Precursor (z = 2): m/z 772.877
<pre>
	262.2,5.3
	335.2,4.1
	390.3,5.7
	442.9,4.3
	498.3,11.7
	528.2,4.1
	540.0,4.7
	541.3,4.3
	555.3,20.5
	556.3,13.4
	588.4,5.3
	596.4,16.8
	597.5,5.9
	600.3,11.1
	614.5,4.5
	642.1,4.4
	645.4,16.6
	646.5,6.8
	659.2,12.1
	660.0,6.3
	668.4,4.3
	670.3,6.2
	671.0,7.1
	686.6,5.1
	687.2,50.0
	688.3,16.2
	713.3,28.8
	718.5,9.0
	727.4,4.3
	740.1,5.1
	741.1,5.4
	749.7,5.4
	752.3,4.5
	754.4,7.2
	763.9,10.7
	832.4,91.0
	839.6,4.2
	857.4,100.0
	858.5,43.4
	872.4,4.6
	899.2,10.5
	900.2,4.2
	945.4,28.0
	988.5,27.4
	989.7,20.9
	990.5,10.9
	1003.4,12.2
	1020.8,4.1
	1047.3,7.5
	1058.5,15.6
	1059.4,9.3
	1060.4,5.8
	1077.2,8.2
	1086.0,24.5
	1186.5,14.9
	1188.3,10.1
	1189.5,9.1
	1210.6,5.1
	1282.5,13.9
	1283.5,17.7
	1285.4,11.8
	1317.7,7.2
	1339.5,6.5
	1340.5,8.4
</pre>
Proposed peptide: VC(+57.02)VQLLGGYGYC(+57.02)R (almost certain)
Mods: carbamidomethylation on C2 and carbamidomethylation on C12 | Molecular formula: C67H105N19O19S2 | Monoisotopic mass: 1543.7276 Da | Matched intensity: 29% | Bond coverage: 7 of 12 | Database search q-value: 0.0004 | Species: Anaerotignum neopropionicum | Precursor neutral mass: 1543.739 Da | Order not fixed by the main ion series: V1-V3, G7-Y9, C12-R13
Assigned peaks: 335.2 y(2)+; 498.3 y(3)+; 555.3 y(4)+; 832.4 y(7)+; 945.4 y(8)+; 1058.5 y(9)+; 1186.5 y(10)+; 600.3 b(5)+; 713.3 b(6)+; 1210.6 b(11)+; 752.3 b(7)-H2O+; 763.9 p-H2O++; 1059.4 y(9)+ isotope

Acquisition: Species in the dataset: Acetobacterium wieringae and Anaerotignum neopropionicum DSM 3847. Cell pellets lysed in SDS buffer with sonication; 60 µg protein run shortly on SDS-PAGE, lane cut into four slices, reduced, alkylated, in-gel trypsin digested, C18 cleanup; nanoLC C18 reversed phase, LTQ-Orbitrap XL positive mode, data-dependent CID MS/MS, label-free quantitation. Experimental condition: strain: Acetobacterium wieringae strain JM + Anaerotignum neopropionicum DSM 3847; material: cell pellet; treatment: carbon monoxide with 20 mM acetate; medium: basal medium with 1 mM formate, 0.1 g/L yeast extract, 20 mM acetate, CO/N2/CO2 (50:30:20) headspace; time: day 15; extract: SDS lysate, in-gel trypsin digest; fraction: gel slice 2. The digest was prepared with trypsin. The fragments were produced by CID. Fragment m/z values are accurate only to about 0.5.